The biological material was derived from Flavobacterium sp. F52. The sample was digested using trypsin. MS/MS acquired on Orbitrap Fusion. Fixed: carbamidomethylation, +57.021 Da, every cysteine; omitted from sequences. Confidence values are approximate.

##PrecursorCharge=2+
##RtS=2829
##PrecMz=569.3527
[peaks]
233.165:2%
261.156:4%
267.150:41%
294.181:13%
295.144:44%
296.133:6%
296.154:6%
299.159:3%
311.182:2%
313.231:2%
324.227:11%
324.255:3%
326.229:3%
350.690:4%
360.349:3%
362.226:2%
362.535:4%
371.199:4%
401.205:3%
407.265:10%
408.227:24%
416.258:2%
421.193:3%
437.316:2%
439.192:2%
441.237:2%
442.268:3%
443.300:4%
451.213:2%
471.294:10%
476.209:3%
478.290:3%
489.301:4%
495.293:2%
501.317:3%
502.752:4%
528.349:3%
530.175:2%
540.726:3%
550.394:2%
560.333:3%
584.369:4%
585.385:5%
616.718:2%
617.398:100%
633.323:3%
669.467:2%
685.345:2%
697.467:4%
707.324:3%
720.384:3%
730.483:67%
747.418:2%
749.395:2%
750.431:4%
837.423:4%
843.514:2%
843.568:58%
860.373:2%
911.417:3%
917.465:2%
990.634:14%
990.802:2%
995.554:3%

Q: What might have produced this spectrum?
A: FFLLPILFK (prob. 99%)

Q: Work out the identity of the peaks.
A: [(267.150, "a2"), (294.181, "y2"), (295.144, "b2"), (324.227, "int(LLP)"), (407.265, "y3"), (408.227, "b3"), (471.294, "int(FLLP)"), (617.398, "y5"), (730.483, "y6"), (843.568, "y7"), (990.634, "y8")]

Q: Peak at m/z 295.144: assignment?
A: Ion: b2. m/z: 295.144. Corresponds to the first 2 residues (FF), charge 1+.